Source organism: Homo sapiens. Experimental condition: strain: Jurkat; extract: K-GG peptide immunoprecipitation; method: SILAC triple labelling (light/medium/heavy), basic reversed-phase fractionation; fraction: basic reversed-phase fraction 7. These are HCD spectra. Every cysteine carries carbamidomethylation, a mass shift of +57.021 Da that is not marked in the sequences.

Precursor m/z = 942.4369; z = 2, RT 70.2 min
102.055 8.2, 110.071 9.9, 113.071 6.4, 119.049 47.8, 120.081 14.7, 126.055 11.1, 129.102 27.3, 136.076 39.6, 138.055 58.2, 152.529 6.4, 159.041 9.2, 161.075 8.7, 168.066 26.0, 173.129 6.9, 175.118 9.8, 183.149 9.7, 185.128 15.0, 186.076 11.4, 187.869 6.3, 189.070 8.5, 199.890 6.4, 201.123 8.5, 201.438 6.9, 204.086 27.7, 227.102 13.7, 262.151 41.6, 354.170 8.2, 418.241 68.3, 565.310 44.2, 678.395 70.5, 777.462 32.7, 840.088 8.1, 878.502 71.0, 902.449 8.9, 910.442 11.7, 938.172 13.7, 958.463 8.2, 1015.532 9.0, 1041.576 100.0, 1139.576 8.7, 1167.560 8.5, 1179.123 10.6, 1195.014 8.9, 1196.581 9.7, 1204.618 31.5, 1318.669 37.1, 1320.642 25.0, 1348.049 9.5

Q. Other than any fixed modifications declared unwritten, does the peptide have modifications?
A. Yes, as follows: oxidation on M5.

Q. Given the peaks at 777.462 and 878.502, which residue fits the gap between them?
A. gap=101.040; residue=threonine (T); residue mass=101.048

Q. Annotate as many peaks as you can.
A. {"y(1)": 175.118, "y(2)": 262.151, "y(4)": 418.241, "y(5)": 565.310, "y(6)": 678.395, "y(7)": 777.462, "y(8)": 878.502, "y(9)": 1041.576, "y(10)": 1204.618, "y(11)": 1318.669, "b(2)": 189.070, "a(2)": 161.075, "p-64^2": 910.442, "internal-TV-28": 173.129, "internal-TV": 201.123, "Imm-E": 102.055, "Imm-F": 120.081, "Imm-Y": 136.076}

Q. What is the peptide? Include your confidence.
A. GMTEM(ox)NYYTVLFGVSR 98%

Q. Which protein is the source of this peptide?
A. Citrate synthase, mitochondrial (CS, O75390), residues 413 to 428.

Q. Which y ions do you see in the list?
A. y1, y2, y4, y5, y6, y7, y8, y9, y10 and y11.

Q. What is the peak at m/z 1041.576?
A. The peak at m/z 1041.576 belongs to y(9), i.e. the last 9 residues (YTVLFGVSR), charge 1+.

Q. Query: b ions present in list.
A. b2.